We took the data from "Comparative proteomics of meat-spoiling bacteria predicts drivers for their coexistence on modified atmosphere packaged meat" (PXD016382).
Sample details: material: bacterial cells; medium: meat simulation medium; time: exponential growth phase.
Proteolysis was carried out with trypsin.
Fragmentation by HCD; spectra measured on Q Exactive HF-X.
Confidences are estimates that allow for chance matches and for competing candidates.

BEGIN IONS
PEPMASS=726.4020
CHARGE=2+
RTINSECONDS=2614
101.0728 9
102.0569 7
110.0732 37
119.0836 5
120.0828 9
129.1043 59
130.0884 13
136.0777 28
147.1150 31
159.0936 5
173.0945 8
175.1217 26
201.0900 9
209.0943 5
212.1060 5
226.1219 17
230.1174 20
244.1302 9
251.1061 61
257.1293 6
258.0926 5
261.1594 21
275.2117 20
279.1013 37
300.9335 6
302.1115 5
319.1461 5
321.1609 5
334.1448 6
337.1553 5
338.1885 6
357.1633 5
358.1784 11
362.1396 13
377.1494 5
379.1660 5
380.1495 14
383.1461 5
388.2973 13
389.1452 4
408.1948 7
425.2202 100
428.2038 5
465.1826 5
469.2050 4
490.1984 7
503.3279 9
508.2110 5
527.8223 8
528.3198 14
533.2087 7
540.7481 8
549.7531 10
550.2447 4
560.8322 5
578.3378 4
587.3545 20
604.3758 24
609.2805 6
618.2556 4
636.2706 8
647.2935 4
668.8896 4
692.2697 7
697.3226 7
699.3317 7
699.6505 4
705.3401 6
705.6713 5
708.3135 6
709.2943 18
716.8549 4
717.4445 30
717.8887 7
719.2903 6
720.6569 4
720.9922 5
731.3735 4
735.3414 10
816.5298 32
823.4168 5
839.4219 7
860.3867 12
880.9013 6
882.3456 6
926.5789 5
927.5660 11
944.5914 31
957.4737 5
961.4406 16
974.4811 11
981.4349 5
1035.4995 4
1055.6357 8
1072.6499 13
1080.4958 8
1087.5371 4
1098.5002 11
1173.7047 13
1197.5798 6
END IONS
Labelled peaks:
ion	m/z
y1 +K	147.1150
y2 +K	275.2117
y3 +I	388.2973
y4 +D	503.3279
y5 +T	604.3758
y7 +VI	816.5298
y8 +Q	944.5914
y9 +Q	1072.6499
y10 +T	1173.7047
y10^2	587.3545
y11^2 +Y	668.8896
b2 +DY	279.1013
b3 +T	380.1495
b4 +Q	508.2110
b5 +Q	636.2706
b6 +V	735.3414
y1-H2O	129.1043
y1-NH3	130.0884
y8-H2O	926.5789
y8-NH3	927.5660
y9-H2O^2	527.8223
y9-NH3^2	528.3198
b3-H2O	362.1396
b4-H2O	490.1984
b5-H2O	618.2556
a2	251.1061
parent-NH3^2	717.8887
TQ-H2O internal	212.1060
TQ internal	230.1174
QQ internal	257.1293
TQQ internal	358.1784
immonium Q	101.0728
immonium Y	136.0777
Peptide candidates:
1. DYTQQVITDIKK, confident, 99%
Mods: none
Elemental formula: C64H106N16O22
Explained intensity: 48%
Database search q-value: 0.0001
Protein match: DNA topoisomerase 3 (topB, A0A2X0QJF9)
Protein positions: 577-588
Measured neutral mass: 1450.789 Da
Order taken from the database: none